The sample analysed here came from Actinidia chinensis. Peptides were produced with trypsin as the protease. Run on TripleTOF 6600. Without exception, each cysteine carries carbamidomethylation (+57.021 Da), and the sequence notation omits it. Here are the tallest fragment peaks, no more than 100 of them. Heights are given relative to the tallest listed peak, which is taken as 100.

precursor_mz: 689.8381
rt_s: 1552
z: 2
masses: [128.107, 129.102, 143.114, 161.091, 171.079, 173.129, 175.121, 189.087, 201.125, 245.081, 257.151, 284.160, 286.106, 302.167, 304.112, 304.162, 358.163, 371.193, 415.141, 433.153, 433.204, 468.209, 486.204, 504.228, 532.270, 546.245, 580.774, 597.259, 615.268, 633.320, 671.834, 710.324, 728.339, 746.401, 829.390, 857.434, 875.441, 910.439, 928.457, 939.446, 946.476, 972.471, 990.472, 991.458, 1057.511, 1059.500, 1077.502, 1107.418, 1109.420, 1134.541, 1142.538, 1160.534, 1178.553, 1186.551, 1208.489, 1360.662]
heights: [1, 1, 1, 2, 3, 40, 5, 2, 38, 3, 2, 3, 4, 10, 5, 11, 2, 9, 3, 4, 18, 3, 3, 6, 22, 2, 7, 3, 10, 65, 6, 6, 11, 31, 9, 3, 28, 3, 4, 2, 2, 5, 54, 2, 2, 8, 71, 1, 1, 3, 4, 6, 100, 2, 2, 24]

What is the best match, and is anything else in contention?
SLTSDELTVEER
Estimated probability: 0.99

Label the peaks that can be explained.
175.12 is y1 +R, 304.16 is y2 +E, 433.20 is y3 +E, 532.27 is y4 +V, 633.32 is y5 +T, 746.40 is y6 +L, 875.44 is y7 +E, 990.47 is y8 +D, 1077.50 is y9 +S, 1178.55 is y10 +T, 201.13 is b2 +SL, 302.17 is b3 +T, 504.23 is b5 +SD, 946.48 is b9, 857.43 is y7-18, 972.47 is y8-18, 1059.50 is y9-18, 1160.53 is y10-18, 580.77 is y10-18(2+), 284.16 is b3-18, 371.19 is b4-18, 615.27 is b6-18, 728.34 is b7-18, 829.39 is b8-18, 928.46 is b9-18, 1057.51 is b10-18, 1186.55 is b11-18, 173.13 is a2, 161.09 is int TS-28, 189.09 is int TS, 304.11 is int TSD, 358.16 is int DEL, 433.15 is int TSDE

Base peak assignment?
m/z 1178.553 is due to y10, that is, the last 10 residues (TSDELTVEER), charge 1+.

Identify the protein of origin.
14-3-3-like protein (CEY00_Acc02249, A0A2R6RYF6), residues 36 to 47.

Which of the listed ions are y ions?
y1, y2, y3, y4, y5, y6, y7, y8, y9 and y10.

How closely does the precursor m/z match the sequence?
Computed m/z 689.8385, giving -0.5 ppm error.